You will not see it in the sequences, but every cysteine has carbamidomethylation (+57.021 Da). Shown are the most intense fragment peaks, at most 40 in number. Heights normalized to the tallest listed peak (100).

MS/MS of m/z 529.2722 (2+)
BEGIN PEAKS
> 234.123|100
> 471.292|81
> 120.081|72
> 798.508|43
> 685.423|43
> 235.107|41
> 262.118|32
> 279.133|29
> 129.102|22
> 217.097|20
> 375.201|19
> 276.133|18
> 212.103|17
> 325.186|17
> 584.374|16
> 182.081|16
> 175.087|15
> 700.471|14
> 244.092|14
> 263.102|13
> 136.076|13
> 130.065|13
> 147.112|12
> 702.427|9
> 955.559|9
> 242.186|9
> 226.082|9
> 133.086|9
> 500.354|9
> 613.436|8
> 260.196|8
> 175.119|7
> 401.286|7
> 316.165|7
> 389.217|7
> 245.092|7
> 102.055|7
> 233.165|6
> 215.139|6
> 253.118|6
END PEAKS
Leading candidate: DFFQLKPY
Certainty: toss-up, 40%
Peak identities: Imm-F (120.081); a2 (235.107); y2 (279.133); y1 (182.081); b2 (263.102); Imm-Y (136.076); y3-H2O (389.217); b2-H2O (245.092)

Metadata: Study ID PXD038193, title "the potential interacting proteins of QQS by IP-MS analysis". The sample originates from Arabidopsis thaliana. Experimental condition: material: anthers; time: flower stage 12-15; genotype: wild type; extract: anti-FLAG immunoprecipitation. The proteins had been digested by trypsin. Setup: LTQ, HCD.